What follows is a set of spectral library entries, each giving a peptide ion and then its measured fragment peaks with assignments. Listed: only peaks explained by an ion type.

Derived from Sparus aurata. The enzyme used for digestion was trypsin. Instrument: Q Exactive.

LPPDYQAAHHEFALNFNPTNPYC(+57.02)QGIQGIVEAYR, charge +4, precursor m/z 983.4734
295.139	232	NPT-H2O internal
299.169	189	ALN internal
313.149	283	NPT internal
338.181	154	y2
375.165	126	NPY internal
409.218	303	y3
421.152	176	PYC(+57.02) internal
538.260	380	y4
549.210	134	PYC(+57.02)Q internal
637.327	493	y5
739.340	237	b13^2
795.885	132	b14^2
807.432	984	y7
852.906	295	b15^2
926.442	177	b16^2
935.492	999	y8
974.949	140	b17-NH3^2
975.454	227	b17-NH3^2 M+1
1048.579	142	y9
1073.503	150	b19-H2O^2
1105.596	650	y10
1130.531	172	b10
1139.529	374	b20^2
1215.639	131	y11-H2O
1233.658	358	y11
1393.683	468	y12
1477.672	124	b13
1556.740	124	y13
1653.797	472	y14
Estimated confidence: very strong, 99%

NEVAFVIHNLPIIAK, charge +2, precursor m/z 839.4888
120.080	665	imm F
129.102	541	y1-H2O
130.086	251	y1-NH3
143.117	122	VA-CO internal
147.112	386	y1
171.112	72	VA internal
183.148	208	LP-CO internal
185.164	171	VI-CO internal
200.138	141	y2-H2O
201.122	235	y2-NH3
211.143	199	LP internal
213.158	162	VI internal
216.097	316	a2
218.149	427	y2
226.081	118	b2-H2O
229.117	127	EV internal
244.091	999	b2
318.179	76	VAF internal
324.227	95	LPI internal
325.186	73	NLP internal
331.232	202	y3
343.159	574	b3
365.191	142	IHN internal
414.196	327	b4
541.368	433	y5
544.238	68	b5-NH3
559.354	88	y10^2
561.264	198	b5
632.888	74	y11^2
654.449	121	y6
660.331	104	b6
668.407	89	y12^2
717.943	72	y13^2
768.494	213	y7
905.552	377	y8
910.473	83	b8
1018.634	398	y9
1024.514	147	b9
1117.702	213	y10
1120.566	74	b10-NH3
1137.599	317	b10
1264.770	216	y11
1335.810	218	y12
1347.737	127	b12
Estimated confidence: very strong, 99%

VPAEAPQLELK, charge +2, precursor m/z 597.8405
84.044	126	imm E-H2O
84.081	284	imm K-NH3
86.096	999	imm L/I
101.071	122	imm Q
102.055	131	imm E
129.102	349	y1-H2O
130.085	140	y1-NH3
147.112	238	y1
169.132	136	a2
197.127	198	b2
260.195	108	y2
268.164	38	b3
272.122	32	AEA internal
298.138	159	PAE internal
339.200	35	PQL internal
369.174	125	PAEA internal
397.206	65	b4
440.247	32	a5
468.242	84	b5
502.320	29	y4
548.302	403	y10^2
581.326	33	PQLEL internal
727.430	285	y6
798.466	145	y7
927.509	158	y8
998.545	228	y9
1095.596	58	y10
Estimated confidence: very strong, 99%

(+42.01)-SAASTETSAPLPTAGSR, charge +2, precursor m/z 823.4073
175.118	69	y1
183.076	192	b2-H2O
201.086	205	b2
213.086	38	TE-H2O internal
231.096	36	TE internal
244.127	65	a3
270.143	60	PTA internal
272.123	378	b3
319.170	52	y3
341.143	178	b4-H2O
357.174	34	TSAP internal
359.154	114	b4
390.208	37	y4
419.174	32	STET internal
442.192	228	b5-H2O
460.202	51	b5
571.234	211	b6-H2O
571.282	54	y6-NH3
588.307	286	y6
589.244	30	b6
672.280	36	b7-H2O
690.291	60	b7
798.442	999	y8
830.349	32	b9-H2O
869.479	297	y9
956.511	269	y10
1057.557	347	y11
1168.593	34	y12-H2O
1186.600	110	y12
1287.647	83	y13
1374.676	75	y14
Estimated confidence: very strong, 99%

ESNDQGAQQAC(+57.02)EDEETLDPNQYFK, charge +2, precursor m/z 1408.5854
212.102	20	PN internal
257.124	37	QQ internal
294.180	64	y2
313.113	37	b3-H2O
340.161	58	PNQ internal
358.134	28	NDQ internal
428.140	62	b4-H2O
455.189	23	DPNQ internal
457.243	70	y3
503.223	64	PNQY internal
557.184	29	b5-NH3
574.208	31	b5
585.301	73	y4
613.216	98	b6-H2O
650.292	42	PNQYF internal
684.257	69	b7-H2O
685.240	46	b7-NH3
702.267	45	b7
779.370	52	y6-NH3
796.395	999	y6
812.318	24	b8-H2O
830.322	47	b8
911.421	230	y7
940.365	39	b9-H2O
941.352	40	b9-NH3
958.385	53	b9
1011.411	54	b10-H2O
1024.506	69	y8
1125.552	106	y9
1254.598	45	y10
1365.634	28	y11-H2O
1383.636	68	y11
1498.667	28	y12
1499.673	47	y12 M+1
1627.710	66	y13
1769.731	33	y14-H2O
1787.730	90	y14
1788.740	114	y14 M+1
1858.769	140	y15
1969.797	39	y16-NH3
1986.840	49	y16
2097.871	24	y17-NH3
Estimated confidence: very strong, 99%